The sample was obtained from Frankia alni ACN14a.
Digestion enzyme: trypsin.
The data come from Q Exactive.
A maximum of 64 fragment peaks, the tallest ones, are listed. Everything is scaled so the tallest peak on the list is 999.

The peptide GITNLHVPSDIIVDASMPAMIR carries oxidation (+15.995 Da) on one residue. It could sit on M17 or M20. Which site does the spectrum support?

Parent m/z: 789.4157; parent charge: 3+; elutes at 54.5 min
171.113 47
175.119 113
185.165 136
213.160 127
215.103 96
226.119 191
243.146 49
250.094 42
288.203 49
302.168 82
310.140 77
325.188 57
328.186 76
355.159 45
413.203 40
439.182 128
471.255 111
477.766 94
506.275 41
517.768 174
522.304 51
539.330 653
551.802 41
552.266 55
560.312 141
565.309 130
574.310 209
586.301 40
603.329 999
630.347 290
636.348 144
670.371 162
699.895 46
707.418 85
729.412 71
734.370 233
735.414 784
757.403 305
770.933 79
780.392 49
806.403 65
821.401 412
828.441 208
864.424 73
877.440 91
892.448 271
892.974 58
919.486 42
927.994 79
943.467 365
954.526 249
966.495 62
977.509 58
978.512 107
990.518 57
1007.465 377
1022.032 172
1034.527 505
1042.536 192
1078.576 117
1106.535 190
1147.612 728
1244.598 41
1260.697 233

With the modification on M20 there is a fit to y5²⁺ at 302.168, y5 at 603.329 and b19²⁺ at 966.495; with it on M17 there is not. It is on M20, making the peptide GITNLHVPSDIIVDASMPAM[Oxidation]IR.

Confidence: 99%
Peak annotations: 175.12 y1, 288.20 y2, 506.28 y4, 603.33 y5, 302.17 y5²⁺, 734.37 y6, 821.40 y7, 1007.47 y9, 1106.54 y10, 171.11 b2, 636.35 b6, 735.41 b7, 1034.53 b10, 517.77 b10²⁺, 1147.61 b11, 574.31 b11²⁺, 1260.70 b12, 966.50 b19²⁺, 539.33 y5-CH4SO, 586.30 y5-NH3, 670.37 y6-CH4SO, 757.40 y7-CH4SO, 828.44 y8-CH4SO, 943.47 y9-CH4SO, 1042.54 y10-CH4SO, 565.31 b11-H2O²⁺, 707.42 a7, 185.17 int. IV-CO, 213.16 int. IV, 215.10 int. VD, 328.19 int. IVD, 413.20 int. PSDI